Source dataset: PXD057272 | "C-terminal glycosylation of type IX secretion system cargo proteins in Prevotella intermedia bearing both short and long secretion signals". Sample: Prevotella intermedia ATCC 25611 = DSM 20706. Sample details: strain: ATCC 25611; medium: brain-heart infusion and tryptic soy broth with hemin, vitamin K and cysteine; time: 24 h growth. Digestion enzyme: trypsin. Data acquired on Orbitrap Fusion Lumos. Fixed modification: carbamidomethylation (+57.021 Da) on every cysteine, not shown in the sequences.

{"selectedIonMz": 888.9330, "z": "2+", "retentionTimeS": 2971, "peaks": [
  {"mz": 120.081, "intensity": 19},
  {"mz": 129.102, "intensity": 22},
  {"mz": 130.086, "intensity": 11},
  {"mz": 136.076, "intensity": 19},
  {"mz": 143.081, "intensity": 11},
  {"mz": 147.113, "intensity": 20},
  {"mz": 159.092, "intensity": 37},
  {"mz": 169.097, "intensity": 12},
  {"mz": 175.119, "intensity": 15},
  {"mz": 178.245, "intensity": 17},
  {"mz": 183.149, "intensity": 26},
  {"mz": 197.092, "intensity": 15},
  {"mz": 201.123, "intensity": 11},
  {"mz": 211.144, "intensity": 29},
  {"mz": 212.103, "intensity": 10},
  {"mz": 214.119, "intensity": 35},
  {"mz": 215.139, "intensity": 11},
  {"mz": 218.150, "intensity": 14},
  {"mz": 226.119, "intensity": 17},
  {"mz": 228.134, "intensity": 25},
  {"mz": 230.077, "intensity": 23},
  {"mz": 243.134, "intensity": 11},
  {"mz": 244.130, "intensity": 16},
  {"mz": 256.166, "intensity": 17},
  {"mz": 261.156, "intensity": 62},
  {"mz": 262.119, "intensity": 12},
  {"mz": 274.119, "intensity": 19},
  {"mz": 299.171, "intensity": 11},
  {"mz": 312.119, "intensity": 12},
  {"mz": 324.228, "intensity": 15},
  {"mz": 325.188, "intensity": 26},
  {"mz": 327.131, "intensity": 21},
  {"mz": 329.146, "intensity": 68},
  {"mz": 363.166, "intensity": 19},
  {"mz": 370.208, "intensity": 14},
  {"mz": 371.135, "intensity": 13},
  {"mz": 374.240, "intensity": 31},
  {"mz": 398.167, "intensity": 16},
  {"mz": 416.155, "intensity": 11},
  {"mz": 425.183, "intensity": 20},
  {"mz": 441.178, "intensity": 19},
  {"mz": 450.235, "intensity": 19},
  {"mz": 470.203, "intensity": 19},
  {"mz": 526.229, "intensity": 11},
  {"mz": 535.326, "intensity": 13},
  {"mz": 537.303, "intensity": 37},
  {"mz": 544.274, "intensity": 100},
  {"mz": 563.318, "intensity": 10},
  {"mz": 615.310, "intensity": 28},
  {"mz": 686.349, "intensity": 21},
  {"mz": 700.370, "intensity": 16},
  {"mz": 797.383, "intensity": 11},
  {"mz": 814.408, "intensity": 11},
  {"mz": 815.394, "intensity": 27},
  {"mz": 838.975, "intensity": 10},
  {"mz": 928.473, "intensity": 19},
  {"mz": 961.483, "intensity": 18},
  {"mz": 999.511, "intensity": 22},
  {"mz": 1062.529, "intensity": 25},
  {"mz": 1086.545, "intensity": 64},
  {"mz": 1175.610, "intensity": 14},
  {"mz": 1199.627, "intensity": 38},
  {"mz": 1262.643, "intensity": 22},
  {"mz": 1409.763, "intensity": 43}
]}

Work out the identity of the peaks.
ion	m/z
F immonium	120.081
y1-H2O	129.102
y1-NH3	130.086
Y immonium	136.076
y1	147.113
W immonium	159.092
b2-NH3	197.092
b2	214.119
y2-NH3	244.130
y2	261.156
b3-NH3	312.119
b3	329.146
int(TFN)	363.166
y3	374.240
int(NDW)	416.155
int(FNY)	425.183
int(NYY)	441.178
int(TFNY)	526.229
y4	537.303
y5	700.370
y6-NH3	797.383
y6	814.408
y7	961.483
y8	1062.529
y9	1175.610
y10	1262.643

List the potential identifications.
VNDWSLTFNYYINK
Assignment confidence: very high, 99%
Lower-ranked matches: n/a

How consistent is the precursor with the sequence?
With a calculated m/z of 888.9332, the error comes to -0.2 ppm.